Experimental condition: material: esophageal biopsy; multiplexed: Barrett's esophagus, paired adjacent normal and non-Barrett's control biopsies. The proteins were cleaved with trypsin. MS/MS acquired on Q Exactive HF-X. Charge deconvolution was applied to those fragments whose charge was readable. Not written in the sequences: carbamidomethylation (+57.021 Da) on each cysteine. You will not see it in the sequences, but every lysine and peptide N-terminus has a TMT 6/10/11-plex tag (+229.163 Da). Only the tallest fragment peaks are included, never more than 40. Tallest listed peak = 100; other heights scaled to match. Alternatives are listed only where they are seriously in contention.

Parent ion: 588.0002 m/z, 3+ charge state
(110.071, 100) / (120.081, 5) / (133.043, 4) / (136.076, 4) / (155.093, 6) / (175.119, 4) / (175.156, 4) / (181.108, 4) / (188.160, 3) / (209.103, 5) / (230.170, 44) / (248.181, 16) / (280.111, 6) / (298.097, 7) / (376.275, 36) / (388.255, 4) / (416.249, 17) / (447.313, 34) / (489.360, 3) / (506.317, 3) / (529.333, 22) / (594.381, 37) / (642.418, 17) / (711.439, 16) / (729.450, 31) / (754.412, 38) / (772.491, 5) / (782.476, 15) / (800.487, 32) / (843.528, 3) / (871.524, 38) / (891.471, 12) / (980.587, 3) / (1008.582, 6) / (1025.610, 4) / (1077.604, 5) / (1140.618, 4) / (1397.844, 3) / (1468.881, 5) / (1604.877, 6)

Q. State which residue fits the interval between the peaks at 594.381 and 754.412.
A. For a gap of 160.031, the match is cysteine (C) with carbamidomethylation, with residue mass 160.031.

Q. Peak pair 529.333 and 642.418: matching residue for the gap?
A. Gap: 113.085 | Match: leucine or isoleucine (L/I) | Residue mass: 113.084

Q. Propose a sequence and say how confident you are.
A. WLLSAAHCFAK (confident)

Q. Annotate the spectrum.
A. H immonium (110.071); cleaved tag (230.170); y4 (754.412); b6 (871.524); y3 (594.381); y1 (376.275); y2 (447.313); b5 (800.487); b4 (729.450); b2 (529.333); b3 (642.418); b1 (416.249); b4-H2O (711.439); b5-H2O (782.476); y5 (891.471); internal HC (298.097); b7 (1008.582); F immonium (120.081); a5 (772.491); internal AH (209.103); C(cam) immonium (133.043); internal AH-CO (181.108); a1 (388.255); a6 (843.528); a7 (980.587)